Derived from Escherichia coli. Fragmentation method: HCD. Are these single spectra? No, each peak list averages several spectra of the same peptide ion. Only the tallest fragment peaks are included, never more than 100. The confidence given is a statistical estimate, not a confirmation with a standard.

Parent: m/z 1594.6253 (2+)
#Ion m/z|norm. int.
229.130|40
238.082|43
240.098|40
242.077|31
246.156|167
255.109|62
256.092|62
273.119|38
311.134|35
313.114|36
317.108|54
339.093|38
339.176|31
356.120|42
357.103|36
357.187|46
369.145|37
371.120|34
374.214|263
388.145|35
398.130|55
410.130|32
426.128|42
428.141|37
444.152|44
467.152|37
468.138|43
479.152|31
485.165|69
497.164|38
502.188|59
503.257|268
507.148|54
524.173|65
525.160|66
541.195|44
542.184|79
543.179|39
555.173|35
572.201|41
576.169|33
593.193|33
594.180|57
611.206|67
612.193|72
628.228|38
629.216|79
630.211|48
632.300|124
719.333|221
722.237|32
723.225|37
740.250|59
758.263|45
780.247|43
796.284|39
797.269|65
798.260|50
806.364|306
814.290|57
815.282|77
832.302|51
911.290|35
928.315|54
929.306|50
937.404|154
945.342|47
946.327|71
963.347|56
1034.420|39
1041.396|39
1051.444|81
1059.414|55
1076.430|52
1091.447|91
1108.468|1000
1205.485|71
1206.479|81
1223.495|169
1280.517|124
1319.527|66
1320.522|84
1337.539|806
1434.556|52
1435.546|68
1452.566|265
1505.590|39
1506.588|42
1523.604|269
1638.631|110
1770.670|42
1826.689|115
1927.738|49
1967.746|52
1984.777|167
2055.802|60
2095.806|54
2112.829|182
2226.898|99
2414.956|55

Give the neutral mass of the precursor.
It comes to 3187.236 Da, via (m/z − 1.00728) × 2.

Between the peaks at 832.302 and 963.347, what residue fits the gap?
Gap 131.045: methionine (M), residue mass 131.040.

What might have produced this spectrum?
NASNDGSEGMLGAGTGMDAN[+0.9840]GGN[+0.9840]GNMSSEEQAR
How sure: 99%
Close rivals: none close

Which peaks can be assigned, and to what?
229.130 y2-NH3 | 246.156 y2 | 255.109 b3-H2O | 256.092 b3-NH3 | 273.119 b3 | 317.108 int SND | 357.187 y3-NH3 | 374.214 y3 | 388.145 int ASND | 485.165 b5-NH3 | 502.188 b5 | 503.257 y4 | 541.195 b6-H2O | 542.184 b6-NH3 | 543.179 b6-NH3 iso1 | 628.228 b7-H2O | 629.216 b7-NH3 | 630.211 b7-NH3 iso1 | 632.300 y5 | 719.333 y6 | 758.263 b8-NH3 | 806.364 y7 | 814.290 b9-H2O | 815.282 b9-NH3 | 832.302 b9 | 937.404 y8 | 945.342 b10-H2O | 946.327 b10-NH3 | 963.347 b10 | 1034.420 y9-NH3 | 1051.444 y9 | 1059.414 b11-NH3 | 1076.430 b11 | 1091.447 y10-NH3 | 1108.468 y10 | 1205.485 y11-H2O | 1206.479 y11-NH3 | 1223.495 y11 | 1280.517 y12 | 1319.527 y13-H2O | 1320.522 y13-NH3 | 1337.539 y13 | 1434.556 y14-H2O | 1435.546 y14-NH3 | 1452.566 y14 | 1505.590 y15-H2O | 1506.588 y15-NH3 | 1523.604 y15 | 1638.631 y16 | 1826.689 y18 | 1927.738 y19 | 1967.746 y20-NH3 | 1984.777 y20 | 2055.802 y21 | 2095.806 y22-NH3 | 2112.829 y22